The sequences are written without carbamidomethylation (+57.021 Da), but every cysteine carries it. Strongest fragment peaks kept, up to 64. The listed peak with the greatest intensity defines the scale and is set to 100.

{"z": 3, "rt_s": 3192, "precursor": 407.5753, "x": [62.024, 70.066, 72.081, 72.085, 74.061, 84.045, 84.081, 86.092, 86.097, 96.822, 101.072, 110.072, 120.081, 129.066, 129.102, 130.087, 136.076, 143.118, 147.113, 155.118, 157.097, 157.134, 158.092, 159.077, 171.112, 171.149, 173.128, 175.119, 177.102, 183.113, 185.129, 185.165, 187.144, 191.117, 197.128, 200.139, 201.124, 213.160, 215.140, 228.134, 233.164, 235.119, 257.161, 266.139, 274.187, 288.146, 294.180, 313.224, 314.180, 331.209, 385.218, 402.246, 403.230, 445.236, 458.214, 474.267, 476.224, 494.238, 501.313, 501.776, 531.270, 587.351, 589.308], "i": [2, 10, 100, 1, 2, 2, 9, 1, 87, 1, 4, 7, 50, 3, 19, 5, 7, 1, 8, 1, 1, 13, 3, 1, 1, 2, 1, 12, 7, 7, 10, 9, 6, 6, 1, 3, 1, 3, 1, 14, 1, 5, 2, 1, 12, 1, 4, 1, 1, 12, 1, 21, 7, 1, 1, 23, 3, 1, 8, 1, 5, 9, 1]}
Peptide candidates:
* HPASTLLVAGVR	99%
Mods: none; Elemental formula: C54H93N17O15; Theoretical neutral mass: 1219.7037 Da; Bonds covered: 7 of 11; Residues whose order the peaks leave open: H1-P2, A3-T5
Explained peaks: [(70.07, "immonium P"), (72.08, "immonium V"), (74.06, "immonium T"), (86.10, "immonium L/I"), (101.07, "internal AG-CO"), (110.07, "immonium H"), (129.07, "internal AG"), (129.10, "internal GV-CO"), (143.12, "internal VA-CO"), (157.10, "internal GV"), (158.09, "y1-NH3"), (159.08, "internal AS"), (171.11, "internal VA"), (175.12, "y1"), (185.17, "internal LV-CO"), (187.14, "internal TL-CO"), (197.13, "internal TL-H2O"), (213.16, "internal LV"), (215.14, "internal TL"), (228.13, "internal VAG"), (235.12, "b2"), (257.16, "y2-NH3"), (274.19, "y2"), (288.15, "b3-H2O"), (314.18, "y3-NH3"), (331.21, "y3"), (385.22, "y4-NH3"), (402.25, "y4"), (474.27, "b10(2+)"), (476.22, "b5-H2O"), (494.24, "b5"), (501.31, "y5"), (589.31, "b6-H2O")]

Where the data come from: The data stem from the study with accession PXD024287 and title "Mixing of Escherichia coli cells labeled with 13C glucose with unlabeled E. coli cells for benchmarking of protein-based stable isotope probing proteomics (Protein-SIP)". The sample was prepared from Escherichia coli. Recorded for this sample: strain: K-12; material: cell pellet; medium: M9 minimal medium with glucose. Protease used: trypsin. Recorded with HCD fragmentation (instrument: Q Exactive Plus).